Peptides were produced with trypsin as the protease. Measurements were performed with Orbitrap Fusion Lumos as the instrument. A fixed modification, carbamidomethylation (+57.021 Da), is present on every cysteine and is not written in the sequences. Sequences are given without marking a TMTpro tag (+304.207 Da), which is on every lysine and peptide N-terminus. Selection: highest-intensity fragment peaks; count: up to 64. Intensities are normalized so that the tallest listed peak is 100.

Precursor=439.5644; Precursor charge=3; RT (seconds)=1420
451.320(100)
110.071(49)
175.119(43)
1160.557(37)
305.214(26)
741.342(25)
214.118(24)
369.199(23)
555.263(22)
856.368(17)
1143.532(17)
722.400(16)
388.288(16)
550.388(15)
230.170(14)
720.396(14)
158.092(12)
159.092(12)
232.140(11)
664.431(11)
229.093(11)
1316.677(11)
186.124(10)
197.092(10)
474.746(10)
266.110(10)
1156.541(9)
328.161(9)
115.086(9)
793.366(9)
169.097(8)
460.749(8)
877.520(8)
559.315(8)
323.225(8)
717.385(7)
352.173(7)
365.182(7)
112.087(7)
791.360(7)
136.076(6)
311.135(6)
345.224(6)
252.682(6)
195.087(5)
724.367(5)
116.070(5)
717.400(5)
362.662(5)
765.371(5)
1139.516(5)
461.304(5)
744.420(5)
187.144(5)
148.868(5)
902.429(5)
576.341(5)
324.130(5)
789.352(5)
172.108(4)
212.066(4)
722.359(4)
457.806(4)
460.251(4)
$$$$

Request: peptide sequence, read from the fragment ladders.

The precursor sits at m/z 439.5644 with charge 3+, so the neutral mass is 1315.671 Da.

The y-ion series, read from the C-terminus, with a start of 19.018 (water plus a proton):
y1 175.119: +156.101 = R
y2 232.140: +57.021 = G
y3 369.199: +137.059 = H
y(n) 555.263: +186.064 = tentatively W, or A + D, or E + G, order unknown
y(n) 741.342: +186.079 = W
y(n) 856.368: +115.026 = D
Gap from the last y ion to MH+: 460.31 = R with the terminal +304.21

Reading, N- to C-terminus: RDW[gap 186.064]HGR (unresolved stretches are given as masses).

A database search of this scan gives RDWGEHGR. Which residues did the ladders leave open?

186.064: GE, 186.064 by calculation
Total: 1315.671 Da calculated, 1315.671 Da from the precursor.

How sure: very high, 99%
Explained peaks: [(175.12, "y1"), (232.14, "y2"), (369.20, "y3"), (555.26, "y5"), (741.34, "y6"), (856.37, "y7"), (576.34, "b2"), (474.75, "b5²⁺"), (158.09, "y1-NH3"), (352.17, "y3-NH3"), (362.66, "y6-NH3²⁺"), (559.32, "b2-NH3"), (1316.68, "precursor"), (324.13, "int GEH"), (110.07, "immonium H"), (112.09, "immonium R-NH3"), (159.09, "immonium W"), (305.21, "tag ion")]